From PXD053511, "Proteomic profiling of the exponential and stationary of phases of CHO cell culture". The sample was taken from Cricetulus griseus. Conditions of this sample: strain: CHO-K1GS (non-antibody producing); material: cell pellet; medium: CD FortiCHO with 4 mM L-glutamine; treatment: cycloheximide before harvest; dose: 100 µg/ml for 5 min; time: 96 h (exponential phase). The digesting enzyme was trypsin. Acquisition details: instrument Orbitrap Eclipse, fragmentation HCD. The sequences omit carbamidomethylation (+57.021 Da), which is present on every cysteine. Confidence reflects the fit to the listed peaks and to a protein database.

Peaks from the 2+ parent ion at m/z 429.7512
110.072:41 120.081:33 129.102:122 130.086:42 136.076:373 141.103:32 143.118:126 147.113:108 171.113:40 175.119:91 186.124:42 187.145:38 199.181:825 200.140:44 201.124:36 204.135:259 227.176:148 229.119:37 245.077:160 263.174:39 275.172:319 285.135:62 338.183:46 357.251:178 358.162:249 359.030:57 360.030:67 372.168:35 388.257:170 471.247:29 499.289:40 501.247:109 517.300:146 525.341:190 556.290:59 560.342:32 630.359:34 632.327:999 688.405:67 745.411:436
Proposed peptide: LLDELAGK
Assignment confidence: probable
Modifications: none; Chemical formula: C38H67N9O13; Neutral mass: 857.488 Da; Order not fixed by the main ion series: none
Labelled peaks: 147.113 [y_1]; 204.135 [y_2]; 275.172 [y_3]; 388.257 [y_4]; 517.300 [y_5]; 632.327 [y_6]; 745.411 [y_7]; 227.176 [b_2]; 471.247 [b_4]; 129.102 [y_1-H2O]; 130.086 [y_1-NH3]; 186.124 [y_2-H2O]; 499.289 [y_5-H2O]; 199.181 [a_2]; 201.124 [int(LD-CO)]; 229.119 [int(LD)]; 245.077 [int(DE)]; 358.162 [int(LDE)]